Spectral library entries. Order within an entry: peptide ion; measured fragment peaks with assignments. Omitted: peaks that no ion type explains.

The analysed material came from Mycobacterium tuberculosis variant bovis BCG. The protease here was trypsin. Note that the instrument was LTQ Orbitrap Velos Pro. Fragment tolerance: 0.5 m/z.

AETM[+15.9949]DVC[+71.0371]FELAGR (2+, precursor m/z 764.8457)
(232.1,6) y2+
(303.1,14) y3+
(416.2,20) y4+
(545.3,21) y5+
(564.3,6) b5+
(645.3,20) b6-H2O+
(646.5,6) b6-H2O+ isotope
(663.3,25) b6+
(664.9,84) y11++
(692.4,30) y6+
(693.4,8) y6+ isotope
(729.4,11) y12++
(756.0,56) precursor-H2O++
(837.3,8) b7+
(866.4,100) y7+
(867.4,28) y7+ isotope
(965.5,21) y8+
(984.4,8) b8+
(1080.5,26) y9+
(1081.5,13) y9+ isotope
(1113.4,9) b9+
(1208.5,7) b10-H2O+
(1226.5,12) b10+
(1227.6,11) y10+
(1279.6,7) b11-H2O+
(1297.5,16) b11+
(1298.5,8) b11+ isotope
How sure: highly likely, 90%